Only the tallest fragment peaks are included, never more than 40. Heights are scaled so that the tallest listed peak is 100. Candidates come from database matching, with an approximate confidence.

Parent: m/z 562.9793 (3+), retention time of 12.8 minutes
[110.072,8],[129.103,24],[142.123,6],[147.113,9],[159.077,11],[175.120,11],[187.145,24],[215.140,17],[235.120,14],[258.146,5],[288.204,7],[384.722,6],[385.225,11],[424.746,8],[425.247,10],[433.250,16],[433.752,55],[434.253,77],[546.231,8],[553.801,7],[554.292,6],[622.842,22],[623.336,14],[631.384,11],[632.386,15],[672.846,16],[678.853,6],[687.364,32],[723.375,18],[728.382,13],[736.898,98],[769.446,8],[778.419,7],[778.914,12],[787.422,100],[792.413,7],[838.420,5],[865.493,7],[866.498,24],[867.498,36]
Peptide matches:
* ITVEVRDENTINRK | 90%
Elemental formula: C70H123N23O25 | Precursor mass error: +5.9 ppm | Matched intensity: 46% | Bond coverage: 5 of 13 | Protein: Conserved hypothetical archaeal protein (MMP1720, Q6LWI9) | Residues: 225-238 | Protein's organism: Methanococcus maripaludis | Precursor neutral mass: 1685.916 Da | Order taken from the database: V5-R13
Marked peaks: 129.103 y1-H2O | 147.113 y1 | 187.145 a2 | 215.140 b2 | 622.842 y10^2 | 678.853 y11-NH3^2 | 687.364 y11^2 | 728.382 y12-NH3^2 | 736.898 y12^2 | 778.419 y13-H2O^2 | 778.914 y13-NH3^2 | 787.422 y13^2

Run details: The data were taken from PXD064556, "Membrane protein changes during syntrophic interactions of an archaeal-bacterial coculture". Species in the dataset: Nitratidesulfovibrio vulgaris str. Hildenborough and Methanococcus maripaludis S2. Sample details: material: whole cells; medium: CCMA medium, anaerobic, 37 °C; time: stationary phase. Peptides were produced with trypsin as the protease. Peptides were fragmented with HCD and the spectra were recorded on Orbitrap Exploris 480.